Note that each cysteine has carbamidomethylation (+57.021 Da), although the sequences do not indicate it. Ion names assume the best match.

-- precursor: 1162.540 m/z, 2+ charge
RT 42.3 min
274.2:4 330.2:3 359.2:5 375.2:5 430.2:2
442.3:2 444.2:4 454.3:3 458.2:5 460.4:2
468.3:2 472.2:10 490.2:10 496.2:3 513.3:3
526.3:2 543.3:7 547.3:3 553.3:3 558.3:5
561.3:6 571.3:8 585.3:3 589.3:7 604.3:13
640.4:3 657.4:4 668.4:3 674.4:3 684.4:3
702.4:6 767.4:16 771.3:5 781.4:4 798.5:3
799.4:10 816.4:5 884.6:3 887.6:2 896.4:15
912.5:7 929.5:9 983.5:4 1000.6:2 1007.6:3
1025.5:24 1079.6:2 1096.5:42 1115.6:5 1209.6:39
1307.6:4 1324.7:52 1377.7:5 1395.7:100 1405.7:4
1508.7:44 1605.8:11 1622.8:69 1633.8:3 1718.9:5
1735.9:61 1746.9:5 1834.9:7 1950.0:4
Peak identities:
- y2+ +VR, 274.2
- y4+ +GE, 460.4
- y5+ +S, 547.3
- y6+ +G, 604.3
- y7+ +Y, 767.4
- y8+ +E, 896.4
- y9+ +E, 1025.5
- y10+ +A, 1096.5
- y11+ +L, 1209.6
- y12+ +D, 1324.7
- y13+ +A, 1395.7
- y14+ +L, 1508.7
- y15+ +N, 1622.8
- y16+ +L, 1735.9
- y17+ +V, 1834.9
- y18+ +D, 1950.0
- b4+, 375.2
- b5+ +D, 490.2
- b6+ +V, 589.3
- b7+ +L, 702.4
- b8+ +N, 816.4
- b9+ +L, 929.5
- b10+ +A, 1000.6
- b11+ +D, 1115.6
- y4-H2O+, 442.3
- y9-H2O+, 1007.6
- y10-NH3+, 1079.6
- y12-NH3+, 1307.6
- y13-H2O+, 1377.7
- y15-NH3+, 1605.8
- y16-NH3+, 1718.9
- b5-H2O+, 472.2
- b6-H2O+, 571.3
- b7-H2O+, 684.4
- b8-H2O+, 798.5
- b8-NH3+, 799.4
- b9-NH3+, 912.5
- b10-NH3+, 983.5
- a6+, 561.3
- a7+, 674.4
What it could be:
1. MGADDVLNLADLAEEYGSGEVR: secure, 99%
Formula: C97H154N26O38S; Theoretical neutral mass: 2323.0638 Da; Intensity explained: 88%; Backbone bonds with an ion: 16 of 21; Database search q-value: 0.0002; Measured neutral mass: 2323.065 Da; Order not shown by the fragments: M1-D4, G19-E20, V21-R22

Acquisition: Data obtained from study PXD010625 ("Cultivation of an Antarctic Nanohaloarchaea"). The sample: run type: fraction series; organism: Candidatus Nanohaloarchaeum antarcticus with Halorubrum lacusprofundi (enrichment co-culture); material: cells (whole cell protein extract); extract: SDS-PAGE gel slice, in-gel trypsin digest; fraction: gel slice 52-95 kDa. The sample was digested using trypsin. Instrument = Orbitrap Fusion Lumos. Fragment tolerance: 0.5 m/z.